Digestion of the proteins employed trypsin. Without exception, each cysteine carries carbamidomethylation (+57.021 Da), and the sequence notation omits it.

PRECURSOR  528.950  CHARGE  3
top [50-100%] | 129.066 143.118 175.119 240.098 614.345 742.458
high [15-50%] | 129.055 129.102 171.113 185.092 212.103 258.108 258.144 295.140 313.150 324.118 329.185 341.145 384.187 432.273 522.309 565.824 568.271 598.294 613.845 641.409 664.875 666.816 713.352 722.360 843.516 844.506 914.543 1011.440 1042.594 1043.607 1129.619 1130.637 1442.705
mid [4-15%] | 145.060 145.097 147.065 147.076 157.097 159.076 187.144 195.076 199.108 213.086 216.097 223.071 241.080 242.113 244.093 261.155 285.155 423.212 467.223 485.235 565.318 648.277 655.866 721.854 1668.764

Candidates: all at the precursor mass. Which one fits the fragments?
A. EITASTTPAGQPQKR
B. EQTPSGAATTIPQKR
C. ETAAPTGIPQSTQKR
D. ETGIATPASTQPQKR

Choice B, EQTPSGAATTIPQKR. Matching the b and y ions to the spectrum gives 1 for A, 9 for B, 1 for C and 1 for D.

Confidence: 99%
Peak labels: 175.119 y1 | 216.097 int. SGA | 240.098 b2-18 | 241.080 b2-17 | 242.113 int. PSG | 258.108 b2 | 313.150 int. PSGA | 341.145 b3-18 | 384.187 int. PSGAA | 485.235 int. PSGAAT | 565.318 y11^2 | 613.845 y12^2 | 641.409 y5 | 742.458 y6 | 914.543 y8 | 1042.594 y10 | 1129.619 y11